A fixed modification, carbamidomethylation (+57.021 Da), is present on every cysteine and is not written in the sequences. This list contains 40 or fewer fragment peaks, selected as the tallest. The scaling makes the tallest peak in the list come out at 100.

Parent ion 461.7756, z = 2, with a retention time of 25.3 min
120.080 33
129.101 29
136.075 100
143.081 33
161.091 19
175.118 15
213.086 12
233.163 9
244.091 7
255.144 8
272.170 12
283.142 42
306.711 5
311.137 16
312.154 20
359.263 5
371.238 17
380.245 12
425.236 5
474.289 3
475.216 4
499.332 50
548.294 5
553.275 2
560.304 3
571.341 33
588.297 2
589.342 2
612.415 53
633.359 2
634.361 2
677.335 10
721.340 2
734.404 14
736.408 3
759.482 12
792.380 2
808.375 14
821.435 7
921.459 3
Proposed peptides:
1) YFIKVPR | 99%
Elemental formula: C46H71N11O9; Calculated monoisotopic mass: 921.5436 Da; Matched intensity: 60%; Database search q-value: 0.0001; Precursor neutral mass: 921.537 Da; Residues whose order the peaks leave open: none
What each peak is: 120.08 imm. F, 136.08 imm. Y, 175.12 y1+, 255.14 y2-NH3+, 272.17 y2+, 283.14 a2+, 306.71 y5++, 311.14 b2+, 371.24 y3+, 380.25 y6++, 499.33 y4+, 612.42 y5+, 634.36 b5-NH3+, 759.48 y6+

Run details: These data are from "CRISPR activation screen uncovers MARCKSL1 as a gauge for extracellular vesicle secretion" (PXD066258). Origin (species): Homo sapiens. Cleavage enzyme: trypsin. Fragmentation mode: HCD.